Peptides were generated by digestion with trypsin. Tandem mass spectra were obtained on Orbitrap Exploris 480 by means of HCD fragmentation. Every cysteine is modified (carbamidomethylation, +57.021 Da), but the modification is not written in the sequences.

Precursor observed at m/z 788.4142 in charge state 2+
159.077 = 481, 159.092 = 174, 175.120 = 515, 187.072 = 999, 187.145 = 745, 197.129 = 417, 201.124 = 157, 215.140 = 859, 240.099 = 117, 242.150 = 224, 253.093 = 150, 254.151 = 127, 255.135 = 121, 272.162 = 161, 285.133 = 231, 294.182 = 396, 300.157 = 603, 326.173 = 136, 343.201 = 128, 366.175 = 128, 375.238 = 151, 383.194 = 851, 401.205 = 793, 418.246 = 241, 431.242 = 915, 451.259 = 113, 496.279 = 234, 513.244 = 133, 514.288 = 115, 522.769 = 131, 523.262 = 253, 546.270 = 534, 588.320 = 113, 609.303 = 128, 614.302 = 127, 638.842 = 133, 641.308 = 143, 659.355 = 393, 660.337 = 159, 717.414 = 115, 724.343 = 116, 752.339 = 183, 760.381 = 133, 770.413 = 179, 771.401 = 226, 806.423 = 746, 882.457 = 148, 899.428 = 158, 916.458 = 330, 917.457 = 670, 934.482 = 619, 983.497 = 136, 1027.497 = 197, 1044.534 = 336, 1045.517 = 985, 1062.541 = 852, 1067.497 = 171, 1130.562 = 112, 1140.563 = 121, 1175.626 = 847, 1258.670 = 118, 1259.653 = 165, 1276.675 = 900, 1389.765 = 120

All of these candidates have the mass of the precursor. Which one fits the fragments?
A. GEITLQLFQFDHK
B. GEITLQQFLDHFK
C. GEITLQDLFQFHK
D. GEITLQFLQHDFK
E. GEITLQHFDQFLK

(B)

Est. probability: 0.99
Marked peaks: 159.077: a2, 187.072: b2, 187.145: int(IT-CO), 197.129: int(IT-H2O), 215.140: int(IT), 242.150: int(LQ), 253.093: int(DH), 272.162: a3, 294.182: y2, 300.157: b3, 343.201: int(TLQ), 383.194: b4-H2O, 401.205: b4, 431.242: y3, 496.279: b5-H2O, 513.244: int(FLDH), 514.288: b5, 522.769: y8-H2O^2, 523.262: y8-NH3^2, 546.270: y4, 588.320: y9^2, 638.842: y10^2, 659.355: y5, 770.413: b7, 806.423: y6, 934.482: y7, 1044.534: y8-H2O, 1045.517: y8-NH3, 1062.541: y8, 1175.626: y9, 1258.670: y10-H2O, 1259.653: y10-NH3, 1276.675: y10, 1389.765: y11